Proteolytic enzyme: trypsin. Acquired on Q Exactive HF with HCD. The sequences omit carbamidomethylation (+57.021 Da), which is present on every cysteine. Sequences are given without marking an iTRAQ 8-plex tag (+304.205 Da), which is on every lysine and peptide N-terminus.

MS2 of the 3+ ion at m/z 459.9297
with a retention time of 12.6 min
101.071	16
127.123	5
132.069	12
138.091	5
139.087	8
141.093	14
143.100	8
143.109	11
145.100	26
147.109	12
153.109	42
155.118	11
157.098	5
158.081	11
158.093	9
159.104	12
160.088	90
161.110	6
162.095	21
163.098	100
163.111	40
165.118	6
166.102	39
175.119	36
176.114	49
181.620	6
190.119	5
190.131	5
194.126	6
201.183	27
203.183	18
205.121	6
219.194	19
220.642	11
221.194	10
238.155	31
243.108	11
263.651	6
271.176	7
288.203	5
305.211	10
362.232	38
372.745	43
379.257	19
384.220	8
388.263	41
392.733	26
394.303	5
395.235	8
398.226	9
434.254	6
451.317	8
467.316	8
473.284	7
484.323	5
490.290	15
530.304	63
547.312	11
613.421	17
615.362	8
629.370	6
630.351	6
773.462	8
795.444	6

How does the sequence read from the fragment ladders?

For precursor m/z 459.9297 and charge 3+: neutral mass 1376.767 Da.

y series, C-terminal end first, starting from the mass of water plus a proton (19.018):
y1 175.119: +156.101 = R
y2 288.203: +113.084 = L/I
y4 473.284: +185.081 = a gap, perhaps A + N, or G + Q
y5 530.304: +57.020 = G
y6 629.370: +99.066 = V
From the last y ion to the whole peptide (MH+): 748.40 = a stretch that the mass alone does not identify

b series, read from the N-terminus, starting from a proton (1.007):
b1 362.232: +361.225 = G with the terminal +304.21
b2 490.290: +128.058 = Q
b3 547.312: +57.022 = G

The complement of y 629.370 lies 202.10 from b 547.312: tentatively T + T

Reading, N- to C-terminus: GQG<gap 202.10>VG<gap 185.081>LR (unresolved stretches are given as masses). Read L as L or I.

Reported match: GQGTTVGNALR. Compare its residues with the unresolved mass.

202.10 = TT (calculated 202.095)
185.081 = NA (calculated 185.080)
Total: 1376.768 Da calculated, 1376.767 Da from the precursor.

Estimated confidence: near certain, 99%
Identified fragments:
101.071  imm Q
158.093  y1-NH3+
175.119  y1+
271.176  y2-NH3+
288.203  y2+
305.211  whole tag
362.232  b1+
473.284  y4+
490.290  b2+
530.304  y5+
547.312  b3+
629.370  y6+
630.351  b4-H2O+